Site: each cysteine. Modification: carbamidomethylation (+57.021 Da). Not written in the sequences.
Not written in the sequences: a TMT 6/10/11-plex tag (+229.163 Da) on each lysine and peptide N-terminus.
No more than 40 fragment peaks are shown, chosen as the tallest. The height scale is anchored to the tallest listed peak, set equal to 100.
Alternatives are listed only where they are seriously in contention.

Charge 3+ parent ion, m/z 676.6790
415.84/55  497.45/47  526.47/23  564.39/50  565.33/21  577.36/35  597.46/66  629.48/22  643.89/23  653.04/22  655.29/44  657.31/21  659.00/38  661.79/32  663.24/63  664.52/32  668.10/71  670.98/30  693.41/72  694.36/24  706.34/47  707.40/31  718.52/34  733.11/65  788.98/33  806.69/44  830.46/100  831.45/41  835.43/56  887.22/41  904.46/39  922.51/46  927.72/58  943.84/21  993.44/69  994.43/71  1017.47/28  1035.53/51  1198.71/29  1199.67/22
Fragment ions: y4 (564.39), y5 +E (693.41), y6 +H (830.46), y6(2+) (415.84), y7 +Y (993.44), y7(2+) (497.45), y9(2+) +SI (597.46), y10(2+) +E (661.79), b3 +TFV (577.36), b4 +E (706.34), b5 +E (835.43), b6 +S (922.51), b7 +I (1035.53), b8 +Y (1198.71), b10(2+) +HE (733.11), b11(2+) +F (806.69), b13(2+) +LE (927.72), y10-H2O(2+) (653.04), b6-H2O (904.46), b7-H2O (1017.47), precursor-H2O(3+) (670.98), y4 M+1 (565.33), y5 M+1 (694.36), y6 M+1 (831.45), b8 M+1 (1199.67)
Best match: TFVEESIYHEFLER
ID confidence: 99%
Competing matches: n/a
Molecular formula: C91[13C]4H139N20[15N]O28 | Calculated mass: 2027.0203 Da | Precursor mass error: -2.5 ppm | Bonds covered: 10 of 13 | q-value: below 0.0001 | From protein: Aldehyde dehydrogenase X, mitochondrial (Aldh1b1, Q66HF8) | Protein positions: 327-340 | Taxon: Rattus norvegicus | Precursor neutral mass: 2027.015 Da | Order taken from the database: T1-V3, L12-E13

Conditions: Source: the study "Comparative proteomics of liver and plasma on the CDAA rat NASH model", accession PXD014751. Material from Rattus norvegicus was analysed. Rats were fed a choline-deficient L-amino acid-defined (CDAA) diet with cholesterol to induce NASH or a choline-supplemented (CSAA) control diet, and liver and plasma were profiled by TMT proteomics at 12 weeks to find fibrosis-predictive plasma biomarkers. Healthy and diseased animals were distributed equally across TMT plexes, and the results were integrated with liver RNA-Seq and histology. Experimental condition: strain: Han Wistar (RjHan:WI); time: 12 weeks on diet; diet: CDAA and CSAA animals mixed in one TMT plex. Proteolysis: trypsin. For these measurements the instrument was Orbitrap Fusion Lumos and fragmentation was done by CID. Fragment tolerance: 0.5 m/z.